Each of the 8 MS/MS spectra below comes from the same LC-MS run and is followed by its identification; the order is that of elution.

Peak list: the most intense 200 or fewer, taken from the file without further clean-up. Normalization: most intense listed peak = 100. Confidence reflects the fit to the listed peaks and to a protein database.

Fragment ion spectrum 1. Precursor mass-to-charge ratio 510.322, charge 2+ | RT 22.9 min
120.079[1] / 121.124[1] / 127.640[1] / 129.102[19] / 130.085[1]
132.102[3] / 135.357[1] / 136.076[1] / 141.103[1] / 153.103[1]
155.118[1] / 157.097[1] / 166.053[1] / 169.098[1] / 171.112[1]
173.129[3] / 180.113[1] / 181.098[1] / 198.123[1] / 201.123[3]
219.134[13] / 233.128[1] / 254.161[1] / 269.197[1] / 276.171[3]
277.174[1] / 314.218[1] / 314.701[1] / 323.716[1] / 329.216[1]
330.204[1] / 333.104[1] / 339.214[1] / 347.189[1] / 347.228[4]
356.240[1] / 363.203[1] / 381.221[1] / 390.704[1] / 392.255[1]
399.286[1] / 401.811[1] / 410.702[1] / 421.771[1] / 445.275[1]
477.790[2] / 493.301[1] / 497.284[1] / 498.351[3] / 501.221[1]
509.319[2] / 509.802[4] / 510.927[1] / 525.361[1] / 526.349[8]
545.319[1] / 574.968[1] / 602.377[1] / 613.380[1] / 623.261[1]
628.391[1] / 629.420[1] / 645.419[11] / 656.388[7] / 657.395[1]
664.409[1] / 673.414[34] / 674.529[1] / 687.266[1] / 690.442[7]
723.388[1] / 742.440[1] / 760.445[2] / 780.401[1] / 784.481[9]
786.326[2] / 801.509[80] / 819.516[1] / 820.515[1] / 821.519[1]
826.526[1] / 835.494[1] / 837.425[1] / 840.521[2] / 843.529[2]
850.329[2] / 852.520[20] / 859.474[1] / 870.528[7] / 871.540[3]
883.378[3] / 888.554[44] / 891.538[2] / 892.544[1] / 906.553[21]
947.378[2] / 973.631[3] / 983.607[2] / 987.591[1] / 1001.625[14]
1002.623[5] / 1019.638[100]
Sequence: KARAVFKSL [99%]
Bonds covered: 6 of 8; Observed mass: 1018.629 Da
Peak annotations:
mz,ion
120.079,immonium F
132.102,y1
171.112,int AV
201.123,y2-H2O
219.134,y2
276.171,int FK
277.174,int FK iso1
329.216,y3-H2O
330.204,y3-NH3
339.214,b3-NH3
347.228,y3
356.240,b3
363.203,int FKS
392.255,b7-H2O^2
498.351,a5
526.349,b5
645.419,a6
656.388,b6-NH3
657.395,b6-NH3 iso1
664.409,y6
673.414,b6
784.481,b7-NH3
801.509,b7
870.528,b8-H2O
891.538,y8
892.544,y8 iso1
1019.638,prec

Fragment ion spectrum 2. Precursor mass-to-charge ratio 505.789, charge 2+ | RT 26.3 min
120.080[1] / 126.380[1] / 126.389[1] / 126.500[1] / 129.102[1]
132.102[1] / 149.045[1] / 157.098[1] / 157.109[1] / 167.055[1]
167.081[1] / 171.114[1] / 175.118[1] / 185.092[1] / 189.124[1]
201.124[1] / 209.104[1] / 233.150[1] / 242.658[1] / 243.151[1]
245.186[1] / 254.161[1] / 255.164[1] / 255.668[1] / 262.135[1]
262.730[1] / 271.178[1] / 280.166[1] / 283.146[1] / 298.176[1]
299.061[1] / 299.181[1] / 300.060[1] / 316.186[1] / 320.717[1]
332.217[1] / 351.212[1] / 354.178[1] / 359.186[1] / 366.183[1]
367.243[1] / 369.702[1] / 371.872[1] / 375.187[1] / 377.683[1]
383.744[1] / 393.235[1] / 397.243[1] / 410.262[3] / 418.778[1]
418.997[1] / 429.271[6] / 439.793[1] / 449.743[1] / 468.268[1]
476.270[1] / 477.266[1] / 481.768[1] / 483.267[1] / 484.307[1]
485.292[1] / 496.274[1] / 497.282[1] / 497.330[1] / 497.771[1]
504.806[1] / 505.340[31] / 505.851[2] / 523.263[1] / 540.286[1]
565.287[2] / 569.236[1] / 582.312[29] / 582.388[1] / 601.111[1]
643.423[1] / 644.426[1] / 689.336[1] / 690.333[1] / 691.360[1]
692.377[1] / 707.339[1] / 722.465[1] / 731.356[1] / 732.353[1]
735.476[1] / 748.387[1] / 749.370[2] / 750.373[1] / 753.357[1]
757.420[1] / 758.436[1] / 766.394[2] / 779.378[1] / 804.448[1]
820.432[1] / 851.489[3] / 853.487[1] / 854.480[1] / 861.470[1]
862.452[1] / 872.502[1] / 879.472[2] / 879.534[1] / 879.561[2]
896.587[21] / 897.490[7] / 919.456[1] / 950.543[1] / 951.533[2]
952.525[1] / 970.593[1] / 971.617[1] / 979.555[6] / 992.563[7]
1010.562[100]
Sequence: RPRGDPSLL [99%]
Bonds covered: 7 of 8; Observed mass: 1009.563 Da
Peak annotations:
mz,ion
132.102,y1
245.186,y2
254.161,b2
255.164,b2 iso1
280.166,int PSL-H2O
283.146,b5-NH3^2
298.176,int PSL
299.181,int PSL iso1
332.217,y3
375.187,b7-NH3^2
393.235,b3-NH3
410.262,b3
429.271,y4
523.263,int PRGDP
565.287,b5-NH3
582.312,b5
748.387,b7-H2O
749.370,b7-NH3
750.373,b7-NH3 iso1
757.420,y7
766.394,b7
851.489,a8
854.480,y8
861.470,b8-H2O
862.452,b8-NH3
879.472,b8

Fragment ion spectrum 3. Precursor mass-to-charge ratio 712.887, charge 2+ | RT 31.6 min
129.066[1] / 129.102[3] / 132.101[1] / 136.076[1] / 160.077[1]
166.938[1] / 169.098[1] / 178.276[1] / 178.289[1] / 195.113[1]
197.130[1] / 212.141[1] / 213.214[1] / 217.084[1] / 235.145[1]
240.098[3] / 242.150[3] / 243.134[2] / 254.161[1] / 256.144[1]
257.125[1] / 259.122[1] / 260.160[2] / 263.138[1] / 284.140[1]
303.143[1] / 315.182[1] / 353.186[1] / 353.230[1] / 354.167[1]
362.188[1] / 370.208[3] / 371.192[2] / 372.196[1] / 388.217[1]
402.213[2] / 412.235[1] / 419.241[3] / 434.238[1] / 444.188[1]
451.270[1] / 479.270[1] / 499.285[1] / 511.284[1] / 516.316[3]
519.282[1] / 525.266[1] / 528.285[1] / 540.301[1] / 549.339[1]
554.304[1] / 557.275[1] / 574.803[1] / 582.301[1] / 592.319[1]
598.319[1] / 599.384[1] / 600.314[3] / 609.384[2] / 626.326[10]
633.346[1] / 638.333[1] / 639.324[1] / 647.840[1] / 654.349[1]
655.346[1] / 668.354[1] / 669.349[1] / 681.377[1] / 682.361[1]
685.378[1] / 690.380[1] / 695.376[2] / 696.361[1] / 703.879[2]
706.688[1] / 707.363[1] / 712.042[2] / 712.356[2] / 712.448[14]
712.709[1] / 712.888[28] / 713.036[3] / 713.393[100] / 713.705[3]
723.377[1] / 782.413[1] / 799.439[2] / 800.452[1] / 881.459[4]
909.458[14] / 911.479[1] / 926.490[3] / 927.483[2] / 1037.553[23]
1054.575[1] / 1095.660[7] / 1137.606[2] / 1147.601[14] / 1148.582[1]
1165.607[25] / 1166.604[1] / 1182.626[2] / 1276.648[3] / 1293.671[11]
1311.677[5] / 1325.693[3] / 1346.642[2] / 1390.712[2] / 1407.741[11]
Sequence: VPRGSEPWKQQL [99%]
Bonds covered: 9 of 11; Observed mass: 1423.759 Da
Peak annotations:
mz,ion
132.101,y1
197.130,b2
217.084,int SE
242.150,y2-H2O
243.134,y2-NH3
254.161,int PR
256.144,int PW-CO
257.125,int QQ
260.160,y2
284.140,int PW
315.182,int WK
353.186,b7-H2O^2
353.230,b3
362.188,b7^2
370.208,y3-H2O
371.192,y3-NH3
372.196,y3-NH3 iso1
388.217,y3
412.235,int PWK
479.270,b5-H2O
499.285,y4-NH3
516.316,y4
519.282,b9^2
574.803,b10-NH3^2
626.326,b6
638.333,b11-H2O^2
654.349,y11-H2O^2
668.354,int PWKQQ
703.879,prec-H2O^2
712.888,prec^2
723.377,b7
782.413,y6-NH3
799.439,y6
881.459,a8
909.458,b8
1037.553,b9
1147.601,b10-H2O
1148.582,b10-NH3
1165.607,b10
1166.604,b10 iso1
1276.648,b11-NH3
1293.671,b11
1325.693,y11

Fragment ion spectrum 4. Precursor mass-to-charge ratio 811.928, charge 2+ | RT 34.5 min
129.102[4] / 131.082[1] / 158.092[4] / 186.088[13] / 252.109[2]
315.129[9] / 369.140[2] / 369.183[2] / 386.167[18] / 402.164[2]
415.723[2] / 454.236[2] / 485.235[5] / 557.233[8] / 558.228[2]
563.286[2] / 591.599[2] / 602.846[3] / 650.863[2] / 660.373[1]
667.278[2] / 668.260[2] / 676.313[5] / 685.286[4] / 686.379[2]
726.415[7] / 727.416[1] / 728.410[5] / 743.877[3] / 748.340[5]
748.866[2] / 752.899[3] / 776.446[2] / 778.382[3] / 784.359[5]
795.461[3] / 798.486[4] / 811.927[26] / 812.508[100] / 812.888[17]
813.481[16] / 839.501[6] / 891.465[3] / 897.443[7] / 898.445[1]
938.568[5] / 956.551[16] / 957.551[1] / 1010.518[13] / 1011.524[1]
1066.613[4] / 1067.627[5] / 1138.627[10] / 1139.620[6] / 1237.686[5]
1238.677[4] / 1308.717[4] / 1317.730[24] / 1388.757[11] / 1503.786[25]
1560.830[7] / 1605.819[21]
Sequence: NAEAVKILVQHNADT [99%]
Bonds covered: 12 of 14; Observed mass: 1621.841 Da
Peak annotations:
mz,ion
158.092,a2
186.088,b2
252.109,int HN
315.129,b3
369.140,b4-NH3
386.167,b4
402.164,y4-H2O
485.235,b5
557.233,y5
650.863,b12-NH3^2
667.278,y6-H2O
668.260,y6-NH3
685.286,y6
686.379,b13-NH3^2
726.415,b7
727.416,b7 iso1
743.877,b14-NH3^2
784.359,y7
811.927,prec^2
839.501,b8
897.443,y8
898.445,y8 iso1
938.568,b9
1010.518,y9
1011.524,y9 iso1
1066.613,b10
1138.627,y10
1139.620,y10 iso1
1237.686,y11
1308.717,y12
1317.730,b12
1388.757,b13
1503.786,b14

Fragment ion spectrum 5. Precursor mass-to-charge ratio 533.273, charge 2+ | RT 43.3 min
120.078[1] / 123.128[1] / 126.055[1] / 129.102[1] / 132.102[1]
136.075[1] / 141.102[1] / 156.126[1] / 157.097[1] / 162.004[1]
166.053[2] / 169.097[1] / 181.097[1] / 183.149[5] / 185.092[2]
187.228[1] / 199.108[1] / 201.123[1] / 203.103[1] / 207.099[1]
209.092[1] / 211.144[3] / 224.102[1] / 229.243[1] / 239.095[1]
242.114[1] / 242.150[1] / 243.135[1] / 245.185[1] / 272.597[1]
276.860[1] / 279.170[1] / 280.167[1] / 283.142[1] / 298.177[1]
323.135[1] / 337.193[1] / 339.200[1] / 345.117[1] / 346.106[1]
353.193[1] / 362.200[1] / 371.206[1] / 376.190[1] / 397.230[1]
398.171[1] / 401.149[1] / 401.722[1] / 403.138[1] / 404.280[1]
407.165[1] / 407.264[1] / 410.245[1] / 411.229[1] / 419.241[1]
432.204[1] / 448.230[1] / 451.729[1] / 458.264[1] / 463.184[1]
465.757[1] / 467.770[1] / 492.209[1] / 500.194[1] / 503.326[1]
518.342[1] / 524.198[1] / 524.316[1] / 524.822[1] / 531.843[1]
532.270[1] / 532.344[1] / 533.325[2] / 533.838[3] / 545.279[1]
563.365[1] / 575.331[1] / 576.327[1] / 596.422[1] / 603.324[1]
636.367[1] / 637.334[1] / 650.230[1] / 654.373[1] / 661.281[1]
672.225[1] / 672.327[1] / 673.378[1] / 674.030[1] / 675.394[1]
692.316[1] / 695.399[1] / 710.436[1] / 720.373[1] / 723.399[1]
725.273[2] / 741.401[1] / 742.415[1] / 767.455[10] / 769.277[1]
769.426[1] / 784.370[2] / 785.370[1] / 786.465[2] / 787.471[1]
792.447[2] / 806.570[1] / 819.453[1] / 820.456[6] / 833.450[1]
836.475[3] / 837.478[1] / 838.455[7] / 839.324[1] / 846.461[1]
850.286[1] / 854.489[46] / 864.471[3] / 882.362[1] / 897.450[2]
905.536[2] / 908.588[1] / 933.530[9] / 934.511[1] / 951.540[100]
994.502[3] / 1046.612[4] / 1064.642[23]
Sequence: APIM[+15.9949]SRFDL [90%]
Bonds covered: 5 of 8; Observed mass: 1064.531 Da
Peak annotations:
mz,ion
120.078,immonium F
132.102,y1
141.102,a2
169.097,b2
376.190,y3-H2O
637.334,y5
720.373,y6-CH4SO
784.370,y6
785.370,y6 iso1
833.450,y7-CH4SO
897.450,y7
994.502,y8
Probable co-eluting peptide: LPSGFRKFL/2 at m/z 532.82, with b2 211.144, y2 279.170, b3 298.177, y3 407.264, y4 563.365, y5 710.436, y6 767.455, b7 786.465, y7 854.489, b8 933.530, y8 951.540

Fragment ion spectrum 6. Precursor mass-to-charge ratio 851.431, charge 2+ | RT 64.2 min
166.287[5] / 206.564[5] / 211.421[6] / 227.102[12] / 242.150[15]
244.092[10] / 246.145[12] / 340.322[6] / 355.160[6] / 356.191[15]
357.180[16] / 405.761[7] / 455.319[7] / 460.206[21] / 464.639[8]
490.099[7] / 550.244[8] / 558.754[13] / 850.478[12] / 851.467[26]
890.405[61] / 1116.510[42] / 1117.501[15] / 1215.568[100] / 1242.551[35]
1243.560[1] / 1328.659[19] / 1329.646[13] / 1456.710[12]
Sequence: IPYPGM[+15.9949]TNPEVIQNL [90%]
Bonds covered: 5 of 14; Observed mass: 1700.847 Da
Peak annotations:
mz,ion
227.102,int PE
242.150,int IQ
246.145,y2
356.191,y3-H2O
357.180,y3-NH3
890.405,b8
1116.510,b10
1215.568,b11
1328.659,b12
1456.710,b13

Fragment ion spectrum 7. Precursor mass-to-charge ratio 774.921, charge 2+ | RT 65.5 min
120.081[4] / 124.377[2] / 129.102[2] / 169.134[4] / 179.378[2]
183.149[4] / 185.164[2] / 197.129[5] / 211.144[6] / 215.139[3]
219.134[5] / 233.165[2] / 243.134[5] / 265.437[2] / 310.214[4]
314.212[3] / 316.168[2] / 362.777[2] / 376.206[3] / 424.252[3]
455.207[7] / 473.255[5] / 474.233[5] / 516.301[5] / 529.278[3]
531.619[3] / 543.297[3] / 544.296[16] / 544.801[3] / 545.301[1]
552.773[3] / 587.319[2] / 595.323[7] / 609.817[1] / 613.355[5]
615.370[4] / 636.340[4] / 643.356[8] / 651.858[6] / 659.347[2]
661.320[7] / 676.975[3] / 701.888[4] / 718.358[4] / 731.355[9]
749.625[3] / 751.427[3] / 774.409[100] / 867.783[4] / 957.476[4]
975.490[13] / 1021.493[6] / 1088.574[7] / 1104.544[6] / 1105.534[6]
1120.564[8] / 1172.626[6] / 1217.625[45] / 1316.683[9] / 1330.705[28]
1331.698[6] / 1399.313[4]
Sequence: IPVNYMKELELVT [99%]
Bonds covered: 9 of 12; Observed mass: 1547.827 Da
Peak annotations:
mz,ion
169.134,int PV-CO
183.149,a2
197.129,int PV
211.144,b2
215.139,int EL-CO
219.134,y2
243.134,int EL
310.214,b3
314.212,y3-H2O
424.252,b4
473.255,y8-NH3^2
474.233,int PVNY
587.319,b5
718.358,b6
957.476,b8-H2O
975.490,b8
1088.574,b9
1217.625,b10
1330.705,b11
1331.698,b11 iso1

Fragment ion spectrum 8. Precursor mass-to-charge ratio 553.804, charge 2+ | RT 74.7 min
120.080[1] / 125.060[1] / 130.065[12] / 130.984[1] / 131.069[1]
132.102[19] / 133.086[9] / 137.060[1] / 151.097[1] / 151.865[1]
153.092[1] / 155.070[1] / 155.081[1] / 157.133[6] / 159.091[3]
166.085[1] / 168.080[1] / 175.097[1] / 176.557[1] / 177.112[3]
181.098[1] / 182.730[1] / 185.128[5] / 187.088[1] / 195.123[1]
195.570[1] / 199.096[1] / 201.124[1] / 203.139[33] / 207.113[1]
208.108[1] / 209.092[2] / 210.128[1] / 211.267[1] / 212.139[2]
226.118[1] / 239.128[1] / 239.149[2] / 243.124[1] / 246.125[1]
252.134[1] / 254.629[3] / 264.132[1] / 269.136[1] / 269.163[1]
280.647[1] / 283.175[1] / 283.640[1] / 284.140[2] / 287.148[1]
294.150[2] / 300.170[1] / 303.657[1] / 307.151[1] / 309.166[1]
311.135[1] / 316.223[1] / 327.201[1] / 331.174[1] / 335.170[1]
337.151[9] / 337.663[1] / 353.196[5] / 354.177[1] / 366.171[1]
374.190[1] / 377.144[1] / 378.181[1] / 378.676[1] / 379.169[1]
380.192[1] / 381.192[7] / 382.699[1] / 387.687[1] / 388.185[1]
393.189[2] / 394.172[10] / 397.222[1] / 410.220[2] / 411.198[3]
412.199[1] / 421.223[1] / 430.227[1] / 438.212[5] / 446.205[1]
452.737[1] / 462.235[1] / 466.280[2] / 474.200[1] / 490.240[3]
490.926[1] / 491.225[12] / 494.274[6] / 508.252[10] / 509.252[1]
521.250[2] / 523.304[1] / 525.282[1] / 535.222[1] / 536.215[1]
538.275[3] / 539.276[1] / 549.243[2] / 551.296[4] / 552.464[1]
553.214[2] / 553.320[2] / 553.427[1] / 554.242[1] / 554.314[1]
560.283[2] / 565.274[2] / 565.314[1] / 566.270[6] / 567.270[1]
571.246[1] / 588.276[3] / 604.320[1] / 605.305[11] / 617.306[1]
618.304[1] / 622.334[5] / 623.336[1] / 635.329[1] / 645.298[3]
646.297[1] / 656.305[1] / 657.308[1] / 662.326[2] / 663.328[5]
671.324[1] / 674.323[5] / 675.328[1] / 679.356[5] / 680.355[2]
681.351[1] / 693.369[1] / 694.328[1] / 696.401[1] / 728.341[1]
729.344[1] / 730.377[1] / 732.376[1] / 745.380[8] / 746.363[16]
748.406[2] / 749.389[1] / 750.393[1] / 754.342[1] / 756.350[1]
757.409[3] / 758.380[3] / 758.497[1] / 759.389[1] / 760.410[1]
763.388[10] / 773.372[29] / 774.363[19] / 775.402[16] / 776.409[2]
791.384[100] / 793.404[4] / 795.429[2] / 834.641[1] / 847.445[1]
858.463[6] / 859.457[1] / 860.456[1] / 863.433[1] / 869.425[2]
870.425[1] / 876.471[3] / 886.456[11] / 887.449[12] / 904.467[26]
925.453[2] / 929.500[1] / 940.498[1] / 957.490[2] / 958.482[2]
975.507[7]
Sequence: QPQGPPWLAL [99%]
Bonds covered: 8 of 9; Observed mass: 1105.593 Da
Peak annotations:
mz,ion
132.102,y1
155.081,int GP
159.091,immonium W
185.128,y2-H2O
203.139,y2
208.108,b2-H2O
209.092,b2-NH3
226.118,b2
252.134,int GPP
284.140,int PW
300.170,int WL
316.223,y3
337.151,b3-NH3
354.177,b3
380.192,int PQGP
381.192,int PPW
393.189,b4-H2O
394.172,b4-NH3
397.222,int PWL
411.198,b4
412.199,b4 iso1
438.212,int GPPW
490.240,b5-H2O
491.225,b5-NH3
494.274,int PPWL
508.252,b5
509.252,b5 iso1
565.314,int PPWLA
588.276,b6-NH3
605.305,b6
663.328,int PQGPPW
696.401,y6
763.388,a7
773.372,b7-H2O
774.363,b7-NH3
791.384,b7
876.471,a8
886.456,b8-H2O
887.449,b8-NH3
904.467,b8
957.490,b9-H2O
958.482,b9-NH3
975.507,b9

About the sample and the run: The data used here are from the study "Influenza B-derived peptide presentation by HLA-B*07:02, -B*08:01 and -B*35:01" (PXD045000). The sample was obtained from Homo sapiens. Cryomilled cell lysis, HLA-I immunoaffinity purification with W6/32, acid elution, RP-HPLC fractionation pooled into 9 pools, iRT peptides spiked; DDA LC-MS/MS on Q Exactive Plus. Conditions of this sample: strain: C1R.B*07:02; material: B-lymphoblastoid cells; genotype: transfected with HLA-B*07:02; treatment: uninfected; extract: HLA class I peptides immunopurified with W6/32 antibody; fraction: pool 5. Take into account that no protease digestion was applied to these peptides.